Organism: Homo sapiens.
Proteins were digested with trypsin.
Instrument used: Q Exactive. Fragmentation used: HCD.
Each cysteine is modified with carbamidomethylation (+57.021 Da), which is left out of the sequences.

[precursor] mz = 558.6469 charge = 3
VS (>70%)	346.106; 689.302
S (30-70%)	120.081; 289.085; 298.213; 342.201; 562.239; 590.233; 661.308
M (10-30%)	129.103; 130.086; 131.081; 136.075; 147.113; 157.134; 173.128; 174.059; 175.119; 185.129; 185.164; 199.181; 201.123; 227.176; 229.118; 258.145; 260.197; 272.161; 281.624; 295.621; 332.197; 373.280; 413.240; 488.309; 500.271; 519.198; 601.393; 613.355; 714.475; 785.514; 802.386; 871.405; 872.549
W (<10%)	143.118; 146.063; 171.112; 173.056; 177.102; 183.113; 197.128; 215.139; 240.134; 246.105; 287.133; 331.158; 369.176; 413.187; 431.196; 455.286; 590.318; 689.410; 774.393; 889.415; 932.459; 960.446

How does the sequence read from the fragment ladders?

Neutral precursor mass: 1672.919 Da, from m/z 558.6469 at charge 3+.

From the C-terminus, the y series, with water plus one proton (19.018) as its origin:
y1 147.113: +128.095 = K
y2 260.197: +113.084 = L/I
y3 373.280: +113.083 = L/I
y4 488.309: +115.029 = D
y5 601.393: +113.084 = L/I
y6 714.475: +113.082 = L/I
y7 785.514: +71.039 = A
y8 872.549: +87.035 = S
Difference between MH+ and the last y ion: 801.38 = a gap (residues unknown)

b series, N-terminal end first, starting from the mass of a proton (1.007):
b 519.198: +518.191 = a gap (residues unknown)
b 590.233: +71.035 = A
b 689.302: +99.069 = V
b 802.386: +113.084 = L/I
b 889.415: +87.029 = S
b 960.446: +71.031 = A

Partial sequence: [gap 518.191]AVLSALLDLLK. Any L could be I.

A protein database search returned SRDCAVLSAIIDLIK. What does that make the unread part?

SRDC[+57.0215] weighs 518.191, for the gap of 518.191.
Its calculated mass is 1672.918 Da, and the precursor gives 1672.919.

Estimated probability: 99%
Peak assignments: y1-H2O (129.10), y1-NH3 (130.09), y1 (147.11), y2 (260.20), LSA internal (272.16), b5²⁺ (295.62), AII internal (298.21), IID internal (342.20), y3 (373.28), AIID internal (413.24), IIDL internal (455.29), y4 (488.31), b4 (519.20), a5 (562.24), b5 (590.23), y5 (601.39), a6 (661.31), b6 (689.30), y6 (714.48), a7 (774.39), y7 (785.51), b7 (802.39), b8-H2O (871.41), y8 (872.55), b8 (889.42), a9 (932.46), b9 (960.45)